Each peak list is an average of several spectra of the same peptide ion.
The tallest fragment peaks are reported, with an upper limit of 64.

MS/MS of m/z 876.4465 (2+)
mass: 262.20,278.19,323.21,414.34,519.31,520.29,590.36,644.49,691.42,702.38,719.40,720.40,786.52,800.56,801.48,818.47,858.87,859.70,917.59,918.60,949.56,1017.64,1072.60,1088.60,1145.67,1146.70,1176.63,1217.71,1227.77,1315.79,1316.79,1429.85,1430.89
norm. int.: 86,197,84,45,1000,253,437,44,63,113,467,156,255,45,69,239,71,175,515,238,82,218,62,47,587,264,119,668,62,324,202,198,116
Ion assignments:
* 519.31 = b5-NH3
* 1145.67 = y10
* 917.59 = y8
* 719.40 = b7-NH3
* 590.36 = b6-NH3
* 1315.79 = y12
* 1146.70 = y10 iso1
* 786.52 = y7
* 520.29 = b5-NH3 iso1
* 818.47 = b8-NH3
* 918.60 = y8 iso1
* 1316.79 = y12 iso1
* 1429.85 = y13
* 720.40 = b7-NH3 iso1
* 1176.63 = b11-NH3
* 1430.89 = y13 iso1
* 323.21 = b3
* 949.56 = b9-NH3
Putative peptide: QGHNVAEVMNLIGDVR [fairly high]
Theoretical neutral mass: 1750.8785 Da | Cleavages seen: 5 of 15 | Residues the ladder does not order: Q1-H3, V5-A6, E7-V8, N10-R16

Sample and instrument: The material is from Zea mays. How were the ions fragmented? By HCD. MS2 resolution: low (0.5 m/z tolerance).